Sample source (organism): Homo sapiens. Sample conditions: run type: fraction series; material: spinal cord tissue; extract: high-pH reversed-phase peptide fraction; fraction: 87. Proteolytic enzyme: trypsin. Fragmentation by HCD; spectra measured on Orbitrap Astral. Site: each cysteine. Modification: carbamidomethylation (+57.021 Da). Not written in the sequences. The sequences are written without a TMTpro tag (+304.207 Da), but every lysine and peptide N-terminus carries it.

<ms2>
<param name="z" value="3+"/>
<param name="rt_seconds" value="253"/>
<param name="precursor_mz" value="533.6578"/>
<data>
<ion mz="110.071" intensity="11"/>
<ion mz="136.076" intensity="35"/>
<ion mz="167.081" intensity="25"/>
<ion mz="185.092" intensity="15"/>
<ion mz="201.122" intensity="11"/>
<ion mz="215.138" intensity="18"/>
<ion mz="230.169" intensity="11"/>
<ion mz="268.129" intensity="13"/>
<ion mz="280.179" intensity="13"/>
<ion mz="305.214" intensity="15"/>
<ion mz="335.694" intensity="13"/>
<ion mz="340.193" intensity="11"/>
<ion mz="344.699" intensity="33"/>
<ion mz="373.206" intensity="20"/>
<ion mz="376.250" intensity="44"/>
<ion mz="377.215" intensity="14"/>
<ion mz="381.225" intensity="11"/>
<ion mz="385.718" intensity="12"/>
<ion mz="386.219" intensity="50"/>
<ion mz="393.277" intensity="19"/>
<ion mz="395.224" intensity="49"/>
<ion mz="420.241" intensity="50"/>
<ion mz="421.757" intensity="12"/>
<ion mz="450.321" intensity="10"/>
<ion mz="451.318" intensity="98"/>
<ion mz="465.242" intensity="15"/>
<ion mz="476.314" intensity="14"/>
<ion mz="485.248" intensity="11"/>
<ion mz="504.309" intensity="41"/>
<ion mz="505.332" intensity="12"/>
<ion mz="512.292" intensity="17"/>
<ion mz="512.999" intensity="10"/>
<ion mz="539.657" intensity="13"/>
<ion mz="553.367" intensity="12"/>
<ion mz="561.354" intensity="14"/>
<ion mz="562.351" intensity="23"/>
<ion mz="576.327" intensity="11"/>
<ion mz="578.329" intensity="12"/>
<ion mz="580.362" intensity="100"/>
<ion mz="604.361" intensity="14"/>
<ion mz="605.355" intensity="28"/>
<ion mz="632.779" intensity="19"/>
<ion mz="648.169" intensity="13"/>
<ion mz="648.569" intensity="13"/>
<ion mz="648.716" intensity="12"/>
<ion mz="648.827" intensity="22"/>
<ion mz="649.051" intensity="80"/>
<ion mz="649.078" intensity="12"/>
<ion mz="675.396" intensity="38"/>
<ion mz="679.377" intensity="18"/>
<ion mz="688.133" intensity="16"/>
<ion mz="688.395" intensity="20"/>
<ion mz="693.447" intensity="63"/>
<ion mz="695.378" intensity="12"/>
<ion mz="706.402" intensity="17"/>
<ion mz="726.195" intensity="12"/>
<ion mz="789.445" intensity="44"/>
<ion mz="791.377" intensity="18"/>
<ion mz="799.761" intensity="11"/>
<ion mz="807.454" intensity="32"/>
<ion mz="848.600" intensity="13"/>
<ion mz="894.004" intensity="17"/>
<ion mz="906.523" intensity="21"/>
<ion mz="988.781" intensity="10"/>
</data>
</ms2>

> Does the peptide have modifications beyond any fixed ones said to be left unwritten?
No modification to report.

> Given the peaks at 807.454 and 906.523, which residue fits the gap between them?
The distance between the peaks is 99.069, which fits the residue mass of valine (V), 99.068.

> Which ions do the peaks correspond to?
451.318 is y(1)+ +K | 580.362 is y(2)+ +E | 693.447 is y(3)+ +L | 376.250 is b(1)+ +A | 504.309 is b(2)+ +Q | 605.355 is b(3)+ +T | 706.402 is b(4)+ +T | 807.454 is b(5)+ +T | 906.523 is b(6)+ +V | 562.351 is y(2)-H2O+ | 688.395 is b(4)-H2O+ | 789.445 is b(5)-H2O+ | 476.314 is a(2)+ | 305.214 is intact tag

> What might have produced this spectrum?
* AQTTTVLEK 0.99

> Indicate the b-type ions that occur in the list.
b1, b2, b3, b4, b5 and b6.

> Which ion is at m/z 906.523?
The ion b(6)+ gives the peak at m/z 906.523; it corresponds to the first 6 residues (AQTTTV), charge 1+.

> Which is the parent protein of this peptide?
Integrin alpha-X (ITGAX, P20702), residues 1091 to 1099.

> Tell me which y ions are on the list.
y1, y2 and y3.